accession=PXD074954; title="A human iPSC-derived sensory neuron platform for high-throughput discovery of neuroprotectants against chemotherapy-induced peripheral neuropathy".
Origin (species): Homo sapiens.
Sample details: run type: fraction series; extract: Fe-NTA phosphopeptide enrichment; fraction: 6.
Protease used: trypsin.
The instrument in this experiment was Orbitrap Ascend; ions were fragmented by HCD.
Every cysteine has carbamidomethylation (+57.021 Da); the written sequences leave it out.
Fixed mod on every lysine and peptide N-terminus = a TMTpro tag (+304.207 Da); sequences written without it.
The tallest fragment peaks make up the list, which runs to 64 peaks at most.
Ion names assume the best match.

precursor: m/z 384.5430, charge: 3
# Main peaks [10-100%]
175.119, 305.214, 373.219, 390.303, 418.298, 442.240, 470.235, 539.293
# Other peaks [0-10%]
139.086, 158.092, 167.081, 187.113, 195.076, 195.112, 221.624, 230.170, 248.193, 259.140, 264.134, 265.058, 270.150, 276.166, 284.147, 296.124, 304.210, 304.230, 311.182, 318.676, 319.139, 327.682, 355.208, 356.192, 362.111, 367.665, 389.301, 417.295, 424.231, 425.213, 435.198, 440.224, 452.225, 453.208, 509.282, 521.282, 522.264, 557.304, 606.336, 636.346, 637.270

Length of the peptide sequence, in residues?
A total of 7 residues.

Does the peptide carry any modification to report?
Yes. On the peptide: phosphorylation on S4.

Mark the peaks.
158.092 = y1-NH3, 175.119 = y1, 187.113 = y3²⁺, 195.112 = internal-PP, 221.624 = y4-H3PO4²⁺, 259.140 = y2-NH3, 265.058 = internal-PS[+79.9663], 270.150 = y5-H3PO4²⁺, 276.166 = y2, 305.214 = cleaved tag, 318.676 = y6-H3PO4²⁺, 319.139 = y5²⁺, 355.208 = y3-H2O, 356.192 = y3-NH3, 362.111 = internal-PPS[+79.9663], 367.665 = y6²⁺, 373.219 = y3, 390.303 = a1, 418.298 = b1, 442.240 = y4-H3PO4, 539.293 = y5-H3PO4, 636.346 = y6-H3PO4, 637.270 = y5

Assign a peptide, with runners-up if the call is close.
LPPS[+79.9663]PTR
Probability correct: 0.99

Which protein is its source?
Multivesicular body subunit 12B (MVB12B, Q9H7P6), residues 306 to 312.